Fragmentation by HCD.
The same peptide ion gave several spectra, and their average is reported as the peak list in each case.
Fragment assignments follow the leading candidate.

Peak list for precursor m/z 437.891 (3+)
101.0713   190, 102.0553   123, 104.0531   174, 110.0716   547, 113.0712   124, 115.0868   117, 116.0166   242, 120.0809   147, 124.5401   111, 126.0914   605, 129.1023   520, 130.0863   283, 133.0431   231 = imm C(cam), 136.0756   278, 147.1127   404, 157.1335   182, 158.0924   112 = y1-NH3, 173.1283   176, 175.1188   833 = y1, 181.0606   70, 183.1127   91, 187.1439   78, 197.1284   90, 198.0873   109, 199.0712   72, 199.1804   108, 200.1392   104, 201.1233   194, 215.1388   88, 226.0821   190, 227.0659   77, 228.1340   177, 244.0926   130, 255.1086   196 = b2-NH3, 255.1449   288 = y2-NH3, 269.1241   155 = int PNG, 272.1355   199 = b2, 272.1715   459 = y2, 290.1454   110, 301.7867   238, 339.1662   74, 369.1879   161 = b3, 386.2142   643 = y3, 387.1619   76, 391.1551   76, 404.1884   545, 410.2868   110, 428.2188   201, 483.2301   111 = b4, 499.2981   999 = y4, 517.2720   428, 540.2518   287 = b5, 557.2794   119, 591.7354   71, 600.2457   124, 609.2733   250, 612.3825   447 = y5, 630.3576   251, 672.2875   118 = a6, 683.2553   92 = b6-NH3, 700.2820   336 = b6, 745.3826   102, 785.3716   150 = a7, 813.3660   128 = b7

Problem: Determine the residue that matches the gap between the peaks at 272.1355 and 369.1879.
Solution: The spacing of 97.0524 matches proline (P), whose residue mass is 97.0528.

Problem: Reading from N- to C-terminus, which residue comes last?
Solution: Arginine, written R.

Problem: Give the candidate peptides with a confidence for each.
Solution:
  DRPNGC[+57.0215]LLNPR, 0.99

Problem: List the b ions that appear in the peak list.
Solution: b2, b3, b4, b5, b6 and b7.

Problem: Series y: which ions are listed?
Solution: y1, y2, y3, y4 and y5.

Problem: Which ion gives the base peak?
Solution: The peak at m/z 499.2981 is the ion y4, which here means the last 4 residues (LNPR), charge 1+.

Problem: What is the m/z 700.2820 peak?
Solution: The peak at m/z 700.2820 is the ion b6, which here means the first 6 residues (DRPNGC), charge 1+.